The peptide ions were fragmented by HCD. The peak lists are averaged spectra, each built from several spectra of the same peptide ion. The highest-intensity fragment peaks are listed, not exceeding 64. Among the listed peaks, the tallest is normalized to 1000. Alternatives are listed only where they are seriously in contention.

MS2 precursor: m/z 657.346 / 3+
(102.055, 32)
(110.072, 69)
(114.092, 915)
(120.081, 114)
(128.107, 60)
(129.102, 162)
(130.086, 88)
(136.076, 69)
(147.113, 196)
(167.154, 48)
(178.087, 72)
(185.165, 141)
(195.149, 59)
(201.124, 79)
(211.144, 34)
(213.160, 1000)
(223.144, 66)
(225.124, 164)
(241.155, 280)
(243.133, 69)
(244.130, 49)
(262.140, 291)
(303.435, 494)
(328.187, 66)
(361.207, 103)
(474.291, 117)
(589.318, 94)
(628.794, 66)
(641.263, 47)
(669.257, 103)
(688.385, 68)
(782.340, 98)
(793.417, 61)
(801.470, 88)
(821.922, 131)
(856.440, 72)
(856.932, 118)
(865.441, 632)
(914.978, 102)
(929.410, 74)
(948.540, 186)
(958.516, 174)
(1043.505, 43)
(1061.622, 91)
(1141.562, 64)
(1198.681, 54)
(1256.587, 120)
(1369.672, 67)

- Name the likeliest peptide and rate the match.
  [+42.0106]-VVSGGTDNHLFLVDLVDK
Confidence: 99%

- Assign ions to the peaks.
  213.16 a2
114.09 a1
865.44 y16^2
262.14 y2
241.16 b2
147.11 y1
948.54 y8
129.10 y1-18
821.92 y15^2
856.93 y16-17^2
474.29 y4
120.08 immonium F
361.21 y3
914.98 y17^2
589.32 y5
1061.62 y9
801.47 y7
130.09 y1-17
856.44 y16-18^2
110.07 immonium H
688.39 y6
223.14 b2-18
328.19 b3
793.42 y14^2
1198.68 y10
244.13 y2-18

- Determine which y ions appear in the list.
  y1, y2, y3, y4, y5, y6, y7, y8, y9, y10, y14, y15, y16 and y17.